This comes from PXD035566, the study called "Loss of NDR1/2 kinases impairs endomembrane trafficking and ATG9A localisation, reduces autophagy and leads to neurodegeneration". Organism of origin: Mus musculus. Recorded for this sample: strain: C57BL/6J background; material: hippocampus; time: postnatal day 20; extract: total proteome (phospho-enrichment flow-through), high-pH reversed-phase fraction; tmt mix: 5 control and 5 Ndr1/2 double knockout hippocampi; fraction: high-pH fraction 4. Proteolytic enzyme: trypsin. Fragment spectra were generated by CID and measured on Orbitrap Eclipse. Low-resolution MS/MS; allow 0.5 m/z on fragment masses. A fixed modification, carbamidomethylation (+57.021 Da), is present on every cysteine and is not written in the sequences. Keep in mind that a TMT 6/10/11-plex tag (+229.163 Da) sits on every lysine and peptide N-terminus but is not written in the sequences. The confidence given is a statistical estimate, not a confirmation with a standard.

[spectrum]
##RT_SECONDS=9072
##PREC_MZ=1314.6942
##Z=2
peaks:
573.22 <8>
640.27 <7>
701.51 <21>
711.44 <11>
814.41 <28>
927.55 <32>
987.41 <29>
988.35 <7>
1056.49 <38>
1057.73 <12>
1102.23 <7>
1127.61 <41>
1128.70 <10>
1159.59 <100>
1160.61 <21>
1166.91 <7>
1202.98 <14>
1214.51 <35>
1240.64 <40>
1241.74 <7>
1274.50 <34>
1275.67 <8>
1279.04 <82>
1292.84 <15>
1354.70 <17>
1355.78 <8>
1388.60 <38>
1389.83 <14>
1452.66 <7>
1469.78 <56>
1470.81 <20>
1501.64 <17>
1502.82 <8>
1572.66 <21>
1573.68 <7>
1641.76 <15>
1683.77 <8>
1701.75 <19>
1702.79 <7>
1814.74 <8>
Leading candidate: ITEQLIEAINN[Deamidated]GDFEAYTK - 99%
PTMs: deamidation on N11
Chemical formula: C112[13C]8H188N24[15N]2O39
Monoisotopic mass: 2627.3736 Da
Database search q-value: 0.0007
From protein: Calcium/calmodulin-dependent protein kinase type II subunit gamma (Camk2g, Q923T9)
Location: 404-422
Observed mass: 2627.374 Da
Labelled peaks: 640.27 is y(3) | 711.44 is y(4) | 987.41 is y(6) | 1159.59 is y(8) | 1274.50 is y(9) | 1388.60 is y(10) | 1501.64 is y(11) | 1572.66 is y(12) | 1701.75 is y(13) | 1814.74 is y(14) | 573.22 is b(3) | 701.51 is b(4) | 814.41 is b(5) | 927.55 is b(6) | 1056.49 is b(7) | 1127.61 is b(8) | 1240.64 is b(9) | 1354.70 is b(10) | 1469.78 is b(11) | 1641.76 is b(13) | 1683.77 is y(13)-H2O | 1452.66 is b(11)-NH3 | 988.35 is y(6)+i | 1128.70 is b(8)+i | 1160.61 is y(8)+i | 1241.74 is b(9)+i | 1275.67 is y(9)+i | 1355.78 is b(10)+i | 1470.81 is b(11)+i | 1502.82 is y(11)+i | 1573.68 is y(12)+i | 1702.79 is y(13)+i